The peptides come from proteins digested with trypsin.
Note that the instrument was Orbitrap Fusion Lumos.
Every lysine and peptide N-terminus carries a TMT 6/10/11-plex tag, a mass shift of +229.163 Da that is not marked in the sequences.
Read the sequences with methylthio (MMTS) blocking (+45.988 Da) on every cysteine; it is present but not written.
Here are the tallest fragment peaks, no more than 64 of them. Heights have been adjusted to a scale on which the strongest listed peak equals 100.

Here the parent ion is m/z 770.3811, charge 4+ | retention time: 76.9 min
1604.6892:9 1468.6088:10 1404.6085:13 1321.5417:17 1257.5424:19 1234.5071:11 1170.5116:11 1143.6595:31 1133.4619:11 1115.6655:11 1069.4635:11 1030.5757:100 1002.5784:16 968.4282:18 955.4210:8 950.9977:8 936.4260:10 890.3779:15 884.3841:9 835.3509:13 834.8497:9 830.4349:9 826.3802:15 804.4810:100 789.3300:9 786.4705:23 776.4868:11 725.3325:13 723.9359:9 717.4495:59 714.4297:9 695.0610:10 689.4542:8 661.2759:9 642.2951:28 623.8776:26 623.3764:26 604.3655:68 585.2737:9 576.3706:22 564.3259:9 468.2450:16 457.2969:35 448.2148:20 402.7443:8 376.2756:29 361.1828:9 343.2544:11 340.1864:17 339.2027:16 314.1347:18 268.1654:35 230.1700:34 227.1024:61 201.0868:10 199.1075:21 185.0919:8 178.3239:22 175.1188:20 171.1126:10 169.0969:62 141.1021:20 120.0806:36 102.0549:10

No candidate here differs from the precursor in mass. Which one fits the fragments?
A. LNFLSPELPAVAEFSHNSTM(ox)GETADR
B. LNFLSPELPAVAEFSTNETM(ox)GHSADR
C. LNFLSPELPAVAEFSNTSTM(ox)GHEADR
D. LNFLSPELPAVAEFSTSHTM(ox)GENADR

Selected: B, LNFLSPELPAVAEFSTNETM(ox)GHSADR. Matched b and y ions by option: 16 for A, 22 for B, 16 for C and 17 for D.

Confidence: high
Peaks accounted for: [(102.0549, "Imm-E"), (120.0806, "Imm-F"), (141.1021, "PA-CO internal"), (169.0969, "PA internal"), (171.1126, "AV internal"), (175.1188, "y_1"), (185.0919, "SP internal"), (199.1075, "PE-CO internal"), (201.0868, "AE internal"), (227.1024, "PE internal"), (230.1700, "whole tag"), (268.1654, "PAV internal"), (314.1347, "SPE internal"), (339.2027, "PAVA internal"), (340.1864, "PEL internal"), (343.2544, "b_1"), (361.1828, "y_3"), (448.2148, "y_4"), (457.2969, "b_2"), (468.2450, "PAVAE internal"), (576.3706, "a_3"), (585.2737, "y_5"), (604.3655, "b_3"), (642.2951, "y_6"), (661.2759, "y_12++"), (689.4542, "a_4"), (717.4495, "b_4"), (725.3325, "y_7-CH4SO"), (776.4868, "a_5"), (786.4705, "b_5-H2O"), (789.3300, "y_7"), (804.4810, "b_5"), (826.3802, "y_8-CH4SO"), (834.8497, "y_15++"), (835.3509, "y_15++ M+1"), (884.3841, "y_16++"), (890.3779, "y_8"), (936.4260, "y_18-CH4SO++"), (955.4210, "y_9-CH4SO"), (968.4282, "y_18++"), (1002.5784, "a_7"), (1030.5757, "b_7"), (1069.4635, "y_10-CH4SO"), (1115.6655, "a_8"), (1133.4619, "y_10"), (1143.6595, "b_8"), (1170.5116, "y_11-CH4SO"), (1234.5071, "y_11"), (1257.5424, "y_12-CH4SO"), (1321.5417, "y_12"), (1404.6085, "y_13-CH4SO"), (1468.6088, "y_13"), (1604.6892, "y_15-CH4SO")]